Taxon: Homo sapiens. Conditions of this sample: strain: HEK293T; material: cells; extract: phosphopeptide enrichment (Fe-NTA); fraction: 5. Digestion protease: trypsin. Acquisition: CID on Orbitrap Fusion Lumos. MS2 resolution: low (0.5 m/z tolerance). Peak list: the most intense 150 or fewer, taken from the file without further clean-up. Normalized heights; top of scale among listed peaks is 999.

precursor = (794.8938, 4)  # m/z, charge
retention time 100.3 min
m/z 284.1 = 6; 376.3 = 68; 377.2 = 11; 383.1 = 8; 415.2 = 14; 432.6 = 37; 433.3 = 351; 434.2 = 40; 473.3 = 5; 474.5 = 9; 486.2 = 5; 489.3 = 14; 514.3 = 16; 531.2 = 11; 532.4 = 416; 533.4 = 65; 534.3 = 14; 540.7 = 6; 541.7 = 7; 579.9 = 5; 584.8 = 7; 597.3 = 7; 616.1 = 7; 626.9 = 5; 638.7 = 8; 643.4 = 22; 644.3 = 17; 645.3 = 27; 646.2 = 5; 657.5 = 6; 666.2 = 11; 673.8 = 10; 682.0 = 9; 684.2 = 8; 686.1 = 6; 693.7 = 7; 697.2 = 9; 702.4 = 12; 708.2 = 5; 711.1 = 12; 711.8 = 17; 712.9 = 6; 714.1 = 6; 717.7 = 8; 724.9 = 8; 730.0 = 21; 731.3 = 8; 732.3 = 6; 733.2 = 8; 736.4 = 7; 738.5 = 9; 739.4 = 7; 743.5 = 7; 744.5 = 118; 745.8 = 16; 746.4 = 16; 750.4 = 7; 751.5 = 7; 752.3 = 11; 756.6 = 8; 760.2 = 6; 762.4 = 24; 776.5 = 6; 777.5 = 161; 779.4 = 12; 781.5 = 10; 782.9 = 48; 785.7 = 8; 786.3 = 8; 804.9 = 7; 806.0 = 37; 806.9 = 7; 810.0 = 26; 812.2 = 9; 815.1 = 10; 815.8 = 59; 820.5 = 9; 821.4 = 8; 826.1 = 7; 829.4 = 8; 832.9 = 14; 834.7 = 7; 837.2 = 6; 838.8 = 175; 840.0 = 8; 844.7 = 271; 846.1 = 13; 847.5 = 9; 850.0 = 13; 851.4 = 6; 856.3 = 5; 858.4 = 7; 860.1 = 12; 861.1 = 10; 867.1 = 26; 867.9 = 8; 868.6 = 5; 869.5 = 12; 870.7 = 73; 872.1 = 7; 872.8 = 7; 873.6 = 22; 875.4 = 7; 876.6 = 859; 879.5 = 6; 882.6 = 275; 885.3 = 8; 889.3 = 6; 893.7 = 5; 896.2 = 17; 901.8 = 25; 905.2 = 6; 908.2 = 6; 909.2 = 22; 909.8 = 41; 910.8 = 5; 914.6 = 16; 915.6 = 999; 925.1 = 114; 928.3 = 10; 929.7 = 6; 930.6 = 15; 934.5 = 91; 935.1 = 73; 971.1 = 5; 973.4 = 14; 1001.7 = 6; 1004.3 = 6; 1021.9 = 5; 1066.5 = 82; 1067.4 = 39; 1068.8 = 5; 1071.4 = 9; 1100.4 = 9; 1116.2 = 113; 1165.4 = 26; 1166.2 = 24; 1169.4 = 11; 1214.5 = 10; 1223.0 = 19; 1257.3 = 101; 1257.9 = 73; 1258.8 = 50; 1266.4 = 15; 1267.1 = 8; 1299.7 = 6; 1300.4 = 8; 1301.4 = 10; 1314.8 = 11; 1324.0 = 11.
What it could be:
1) [+229.1629]-IMPDSNDS[+79.9663]PPAEREPGEVVDSLVGK[+229.1629] | 80%
2) [+229.1629]-IMPDS[+79.9663]NDSPPAEREPGEVVDSLVGK[+229.1629] | 20%
These differ only in where the modification sits.
Protein: Spindlin-1 (SPIN1, Q9Y657) | Position in protein: 192-216
Matched peaks (top candidate): 532.4 y_3; 433.3 y_2; 925.1 b_14 2+; 1116.2 b_18 2+; 1066.5 b_17 2+; 376.3 y_1; 533.4 y_3 isotope; 434.2 y_2 isotope; 645.3 y_4; 1165.4 b_19 2+; 377.2 y_1 isotope; 646.2 y_4 isotope